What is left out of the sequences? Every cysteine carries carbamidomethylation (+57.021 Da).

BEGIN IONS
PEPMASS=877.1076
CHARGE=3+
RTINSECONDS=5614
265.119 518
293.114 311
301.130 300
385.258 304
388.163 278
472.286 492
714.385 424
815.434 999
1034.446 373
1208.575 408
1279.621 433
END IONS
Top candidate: EYVVGELIWNFADFMTNQSPLR (confidence 90%)
Molecular formula: C121H177N29O35S; Theoretical neutral mass: 2628.2683 Da; Backbone bonds with an ion: 7 of 21; Protein's organism: Mus musculus; Observed mass: 2628.301 Da; Residues whose order the peaks leave open: E1-Y2, V3-F11, D13-M15, N17-Q18, P20-R22
Peak identities: a2 at 265.119, b2 at 293.114, internal WN at 301.130, y3 at 385.258, y4 at 472.286, y6 at 714.385, y7 at 815.434, y10 at 1208.575, y11 at 1279.621

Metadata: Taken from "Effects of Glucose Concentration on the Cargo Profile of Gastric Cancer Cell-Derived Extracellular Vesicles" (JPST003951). Source species: Mus musculus. Conditions of this sample: strain: GAN-KP gastric cancer cells; material: extracellular vesicles from conditioned medium. The digesting enzyme was trypsin. Measured on Q Exactive.